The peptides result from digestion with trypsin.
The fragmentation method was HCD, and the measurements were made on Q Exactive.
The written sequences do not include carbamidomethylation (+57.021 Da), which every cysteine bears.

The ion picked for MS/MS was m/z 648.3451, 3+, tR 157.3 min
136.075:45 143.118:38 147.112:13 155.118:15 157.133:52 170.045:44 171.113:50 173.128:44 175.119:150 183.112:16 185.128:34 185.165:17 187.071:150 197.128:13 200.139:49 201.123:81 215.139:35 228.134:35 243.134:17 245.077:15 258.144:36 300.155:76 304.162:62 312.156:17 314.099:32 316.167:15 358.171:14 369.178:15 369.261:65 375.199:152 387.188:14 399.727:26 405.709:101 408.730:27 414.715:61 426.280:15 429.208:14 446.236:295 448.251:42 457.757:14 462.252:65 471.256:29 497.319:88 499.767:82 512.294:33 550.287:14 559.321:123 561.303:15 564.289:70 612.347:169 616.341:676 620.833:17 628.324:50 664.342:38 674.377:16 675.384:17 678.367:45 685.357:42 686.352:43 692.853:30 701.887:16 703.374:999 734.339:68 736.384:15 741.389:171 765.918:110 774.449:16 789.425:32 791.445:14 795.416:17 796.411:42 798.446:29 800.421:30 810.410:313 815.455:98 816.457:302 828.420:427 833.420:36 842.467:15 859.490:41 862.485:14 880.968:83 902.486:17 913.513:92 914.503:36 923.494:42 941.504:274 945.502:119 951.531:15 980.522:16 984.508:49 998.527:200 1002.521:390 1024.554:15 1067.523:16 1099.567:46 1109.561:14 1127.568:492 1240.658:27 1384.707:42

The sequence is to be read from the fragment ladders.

With a charge of 3+, the precursor at m/z 648.3451 amounts to 1942.013 Da as a neutral molecule.

The y series is read from the C-terminus and starts from water plus a proton (19.018):
y1 175.119: +156.101 = R
y2 304.162: +129.043 = E
y3 375.199: +71.037 = A
y4 446.236: +71.037 = A
y5 559.321: +113.085 = L/I
y6 616.341: +57.020 = G
y7 703.374: +87.033 = S
y8 816.457: +113.083 = L/I
y9 945.502: +129.045 = E
y10 1002.521: +57.019 = G
Whole peptide (MH+) minus the last y ion: 940.50 = an open gap

The b-ion series, read from the N-terminus, with a start of 1.007 (one proton):
b(n) 369.261: +368.254 = an open gap
b(n) 426.280: +57.019 = G
b(n) 497.319: +71.039 = A
b(n) 612.347: +115.028 = D
b(n) 741.389: +129.042 = E
b(n) 828.420: +87.031 = S
b(n) 941.504: +113.084 = L/I
b(n) 998.527: +57.023 = G
b(n) 1127.568: +129.041 = E
b(n) 1240.658: +113.090 = L/I
b(n) 1384.707: +144.049 = perhaps G + S (order unknown)

Together the steps give {368.254}GADESLGELSGLAAER, with each open stretch written as its mass. Leu and Ile weigh the same, so both are written L.

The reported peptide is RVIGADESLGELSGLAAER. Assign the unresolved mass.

RVI weighs 368.254, for the gap of 368.254.
The whole peptide comes to 1942.012 Da, against 1942.013 measured.

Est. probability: 0.99
Fragment matches:
internal IG-CO	143.118
internal LA-CO	157.133
internal IG	171.113
internal SL-CO	173.128
y1	175.119
internal SL-H2O	183.112
internal LA	185.128
internal AD	187.071
internal SL	201.123
internal EL-CO	215.139
internal EL	243.134
internal DE	245.077
internal SLG	258.144
internal LGE	300.155
y2	304.162
y3-NH3	358.171
b3	369.261
y3	375.199
internal ESLG	387.188
y8-H2O(2+)	399.727
b8-H2O(2+)	405.709
y8(2+)	408.730
b8(2+)	414.715
b4	426.280
y4-NH3	429.208
y4	446.236
b9-H2O(2+)	462.252
b9(2+)	471.256
b5	497.319
b10(2+)	499.767
y5	559.321
b11(2+)	564.289
b6	612.347
y6	616.341
b12(2+)	620.833
b13(2+)	664.342
y7-H2O	685.357
y7-NH3	686.352
b14(2+)	692.853
y7	703.374
b7	741.389
y8-H2O	798.446
a8	800.421
b8-H2O	810.410
y8	816.457
b8	828.420
a9	913.513
b9-H2O	923.494
b9	941.504
y9	945.502
b10-H2O	980.522
y10-H2O	984.508
b10	998.527
y10	1002.521
a11	1099.567
b11-H2O	1109.561
b11	1127.568
b12	1240.658
b14	1384.707